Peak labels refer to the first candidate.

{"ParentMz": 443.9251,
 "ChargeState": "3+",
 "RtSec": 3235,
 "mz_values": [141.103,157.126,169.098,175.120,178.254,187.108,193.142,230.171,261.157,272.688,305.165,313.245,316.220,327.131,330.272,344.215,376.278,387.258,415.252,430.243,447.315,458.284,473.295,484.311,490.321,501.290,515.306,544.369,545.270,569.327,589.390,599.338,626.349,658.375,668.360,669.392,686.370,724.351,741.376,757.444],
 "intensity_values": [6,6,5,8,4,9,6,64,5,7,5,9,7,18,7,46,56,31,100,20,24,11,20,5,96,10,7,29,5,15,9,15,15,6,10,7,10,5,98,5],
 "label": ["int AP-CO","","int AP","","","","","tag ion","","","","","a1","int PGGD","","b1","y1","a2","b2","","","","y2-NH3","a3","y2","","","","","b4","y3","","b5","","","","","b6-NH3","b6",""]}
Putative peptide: (tmt)-NAPGGDVNK(tmt)
Confidence: 99%
Modifications: a TMT 6/10/11-plex tag on the N-terminus and a TMT 6/10/11-plex tag on K9
Monoisotopic mass: 1328.7454 Da
Precursor error: +6.1 ppm
Intensity explained: 73%
Backbone bonds with an ion: 7 of 8
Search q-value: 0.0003
From protein: FAD:protein FMN transferase (Dhaf_1499, B8FP26)
Order not fixed by the main ion series: P3-G4

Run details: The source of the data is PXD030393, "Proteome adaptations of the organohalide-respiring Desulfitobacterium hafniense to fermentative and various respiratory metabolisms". Sample from Desulfitobacterium hafniense DCB-2. The sample: strain: DCB-2; material: cells; extract: OFF-Gel peptide fraction; fraction: 06. Enzyme: trypsin. The peptide ions were fragmented by HCD; the mass spectrometer was Orbitrap Fusion Lumos.